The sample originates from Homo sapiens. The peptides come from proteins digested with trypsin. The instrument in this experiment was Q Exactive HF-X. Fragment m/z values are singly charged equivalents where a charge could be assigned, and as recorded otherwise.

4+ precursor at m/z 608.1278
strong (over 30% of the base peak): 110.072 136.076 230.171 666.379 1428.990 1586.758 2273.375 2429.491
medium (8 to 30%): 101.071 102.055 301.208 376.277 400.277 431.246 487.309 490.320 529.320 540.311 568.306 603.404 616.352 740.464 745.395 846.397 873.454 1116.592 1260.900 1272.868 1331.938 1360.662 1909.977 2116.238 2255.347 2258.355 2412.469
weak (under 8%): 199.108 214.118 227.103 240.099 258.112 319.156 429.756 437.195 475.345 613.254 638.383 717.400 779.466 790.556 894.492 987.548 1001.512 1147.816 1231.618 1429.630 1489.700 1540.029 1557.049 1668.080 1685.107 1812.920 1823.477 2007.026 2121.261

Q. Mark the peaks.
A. y1 (376.277), y3 (790.556), y4 (1147.816), y5 (1260.900), y6 (1331.938), y7 (1428.990), y8 (1557.049), y9 (1685.107), b1 (301.208), b2 (400.277), b3 (487.309), b4 (616.352), b5 (745.395), b6 (873.454), b7 (1001.512), y8-NH3 (1540.029), y9-NH3 (1668.080), a5 (717.400), precursor (2429.491), imm Q (101.071), imm E (102.055), intact tag (230.171)

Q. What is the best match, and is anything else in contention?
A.
1) (tmt)-AVSEEQQPALK(tmt)GK(tmt)K(tmt) | 99%

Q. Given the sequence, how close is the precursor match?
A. theoretical_mz=608.1279; error=-0.2 ppm.

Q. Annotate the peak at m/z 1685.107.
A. m/z 1685.107, ion y9, the last 9 residues (QQPALKGKK), charge 1+.

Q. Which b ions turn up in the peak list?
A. b1, b2, b3, b4, b5, b6 and b7.

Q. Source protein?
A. ATP-binding cassette sub-family F member 1 (ABCF1, Q8NE71), residues 164 to 177.